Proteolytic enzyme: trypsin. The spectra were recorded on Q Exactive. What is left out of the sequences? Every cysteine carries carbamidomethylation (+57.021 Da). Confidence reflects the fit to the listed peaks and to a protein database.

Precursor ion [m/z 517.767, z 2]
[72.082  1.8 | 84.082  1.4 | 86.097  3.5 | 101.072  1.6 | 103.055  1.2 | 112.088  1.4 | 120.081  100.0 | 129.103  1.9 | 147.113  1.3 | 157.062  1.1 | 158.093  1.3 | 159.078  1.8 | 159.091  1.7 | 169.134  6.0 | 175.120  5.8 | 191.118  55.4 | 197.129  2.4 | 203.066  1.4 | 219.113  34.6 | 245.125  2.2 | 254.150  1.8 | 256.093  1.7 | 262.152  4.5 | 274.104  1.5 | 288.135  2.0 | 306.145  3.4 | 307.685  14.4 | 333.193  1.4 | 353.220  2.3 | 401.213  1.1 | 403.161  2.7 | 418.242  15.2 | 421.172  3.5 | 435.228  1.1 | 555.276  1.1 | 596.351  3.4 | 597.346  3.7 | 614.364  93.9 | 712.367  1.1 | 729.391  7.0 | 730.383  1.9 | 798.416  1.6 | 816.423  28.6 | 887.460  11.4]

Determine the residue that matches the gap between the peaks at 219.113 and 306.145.
For a gap of 87.032, the match is serine (S), with residue mass 87.032.

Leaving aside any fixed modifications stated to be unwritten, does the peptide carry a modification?
No, there is none to report.

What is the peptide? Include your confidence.
#1 FASDPVGVSR - high

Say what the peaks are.
72.082 [immonium V]; 112.088 [immonium R-NH3]; 120.081 [immonium F]; 158.093 [y1-NH3]; 159.078 [int AS]; 169.134 [int PV-CO]; 175.120 [y1]; 191.118 [a2]; 197.129 [int PV]; 203.066 [int SD]; 219.113 [b2]; 245.125 [y2-NH3]; 254.150 [int PVG]; 256.093 [int ASD-H2O]; 262.152 [y2]; 274.104 [int ASD]; 288.135 [b3-H2O]; 306.145 [b3]; 307.685 [y6 2+]; 353.220 [int PVGV]; 401.213 [y4-NH3]; 403.161 [b4-H2O]; 418.242 [y4]; 421.172 [b4]; 435.228 [y9-H2O 2+]; 596.351 [y6-H2O]; 614.364 [y6]; 712.367 [y7-NH3]; 729.391 [y7]; 798.416 [y8-H2O]; 816.423 [y8]; 887.460 [y9]